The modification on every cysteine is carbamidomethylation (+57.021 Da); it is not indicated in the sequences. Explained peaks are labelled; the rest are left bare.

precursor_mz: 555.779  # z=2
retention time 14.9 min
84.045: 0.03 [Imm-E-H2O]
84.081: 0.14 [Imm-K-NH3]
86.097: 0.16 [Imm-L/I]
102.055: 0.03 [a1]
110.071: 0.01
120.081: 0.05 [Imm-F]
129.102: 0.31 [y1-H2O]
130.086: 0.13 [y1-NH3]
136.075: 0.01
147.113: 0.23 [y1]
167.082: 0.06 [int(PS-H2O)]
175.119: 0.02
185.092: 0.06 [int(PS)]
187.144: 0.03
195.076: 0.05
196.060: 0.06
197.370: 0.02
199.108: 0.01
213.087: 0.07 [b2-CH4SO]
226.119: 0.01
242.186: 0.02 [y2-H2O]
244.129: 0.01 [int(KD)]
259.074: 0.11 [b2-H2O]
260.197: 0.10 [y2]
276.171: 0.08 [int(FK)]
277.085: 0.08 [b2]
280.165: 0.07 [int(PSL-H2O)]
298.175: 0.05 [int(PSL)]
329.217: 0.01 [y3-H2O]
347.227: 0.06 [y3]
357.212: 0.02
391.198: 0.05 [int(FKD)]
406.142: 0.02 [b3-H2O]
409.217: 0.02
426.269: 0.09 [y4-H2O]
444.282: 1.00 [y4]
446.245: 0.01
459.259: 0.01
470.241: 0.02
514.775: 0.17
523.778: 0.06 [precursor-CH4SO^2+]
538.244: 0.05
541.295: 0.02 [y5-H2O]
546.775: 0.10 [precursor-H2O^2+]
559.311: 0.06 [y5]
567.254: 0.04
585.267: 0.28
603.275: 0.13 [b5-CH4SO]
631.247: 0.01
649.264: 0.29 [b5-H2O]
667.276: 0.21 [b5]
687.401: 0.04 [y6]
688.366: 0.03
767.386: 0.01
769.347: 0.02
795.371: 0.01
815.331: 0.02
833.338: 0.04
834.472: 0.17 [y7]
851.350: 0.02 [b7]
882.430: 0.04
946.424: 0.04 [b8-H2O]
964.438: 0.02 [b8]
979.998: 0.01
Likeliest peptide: EM[Oxidation]FKDPSLK
Conf.: firm, 99%
Modifications: oxidation on M2
Theoretical neutral mass: 1109.5427 Da
Share of listed intensity explained: 80%
Bond coverage: 7 of 8
Protein match: isopentenyl-diphosphate Delta-isomerase (SMACR_04800, A0A8S9A3L4)
Residues: 210-218
Observed mass: 1109.543 Da
Order not fixed by the main ion series: E1-M2

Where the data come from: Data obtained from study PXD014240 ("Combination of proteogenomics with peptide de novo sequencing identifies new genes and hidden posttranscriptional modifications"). The sample comes from Sordaria macrospora. Proteolysis was carried out with trypsin.